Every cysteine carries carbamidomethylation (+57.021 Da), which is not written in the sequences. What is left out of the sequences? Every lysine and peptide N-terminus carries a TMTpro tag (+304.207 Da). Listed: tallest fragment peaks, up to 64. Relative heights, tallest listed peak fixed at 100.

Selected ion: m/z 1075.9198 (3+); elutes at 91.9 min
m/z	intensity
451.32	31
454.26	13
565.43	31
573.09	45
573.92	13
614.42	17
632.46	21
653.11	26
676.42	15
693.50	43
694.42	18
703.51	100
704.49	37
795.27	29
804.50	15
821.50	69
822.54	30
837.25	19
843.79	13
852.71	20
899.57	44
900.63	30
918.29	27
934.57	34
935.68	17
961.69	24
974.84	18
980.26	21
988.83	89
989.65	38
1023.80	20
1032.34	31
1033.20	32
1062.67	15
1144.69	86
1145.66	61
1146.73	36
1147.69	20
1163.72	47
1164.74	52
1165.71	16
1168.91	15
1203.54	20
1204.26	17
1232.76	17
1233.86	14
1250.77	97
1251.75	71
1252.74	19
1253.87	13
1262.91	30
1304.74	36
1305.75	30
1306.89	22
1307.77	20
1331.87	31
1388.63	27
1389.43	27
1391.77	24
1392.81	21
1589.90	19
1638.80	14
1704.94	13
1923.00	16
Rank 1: LTLAPVYTSPQLDMSCPLLQQNK, 99%
Calculated monoisotopic mass: 3224.7434 Da; Bonds covered: 16 of 22; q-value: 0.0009; From protein: Nuclear pore membrane glycoprotein 210 (NUP210, Q8TEM1); Measured neutral mass: 3224.738 Da; Order not shown by the fragments: L1-L3, P5-V6, P10-L12, P17-L18
Ion assignments: 451.32 y1, 565.43 y2, 573.09 y7^2, 614.42 b3-18, 632.46 b3, 653.11 y8^2, 676.42 y3-17, 693.50 y3, 694.42 y3 iso1, 703.51 b4, 704.49 b4 iso1, 795.27 b12^2, 804.50 y4-17, 821.50 y4, 822.54 y4 iso1, 852.71 b13^2, 899.57 b6, 900.63 b6 iso1, 918.29 b14^2, 934.57 y5, 935.68 y5 iso1, 961.69 b15^2, 988.83 y14^2, 1032.34 y15^2, 1062.67 b7, 1144.69 y7, 1145.66 y7 iso1, 1163.72 b8, 1203.54 b19^2, 1232.76 b9-18, 1233.86 b9-18 iso1, 1250.77 b9, 1251.75 b9 iso1, 1304.74 y8, 1305.75 y8 iso1, 1388.63 b22^2, 1391.77 y9, 1392.81 y9 iso1

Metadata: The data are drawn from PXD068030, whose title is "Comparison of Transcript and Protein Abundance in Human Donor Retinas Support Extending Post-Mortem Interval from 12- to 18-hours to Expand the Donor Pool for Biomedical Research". This sample is of Homo sapiens origin. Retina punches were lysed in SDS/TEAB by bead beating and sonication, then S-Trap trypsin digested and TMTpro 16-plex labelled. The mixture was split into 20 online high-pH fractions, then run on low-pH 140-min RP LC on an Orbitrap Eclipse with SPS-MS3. Experimental condition: material: retina (macular punch inferior to fovea); mixed in multiplex: post-mortem interval 12 h and 18 h, 7 donors; fraction: high pH fraction 33% acetonitrile. The peptides result from digestion with trypsin. Fragmentation: CID; instrument: Orbitrap Eclipse. Fragments were measured at unit resolution, so match them within 0.5 m/z.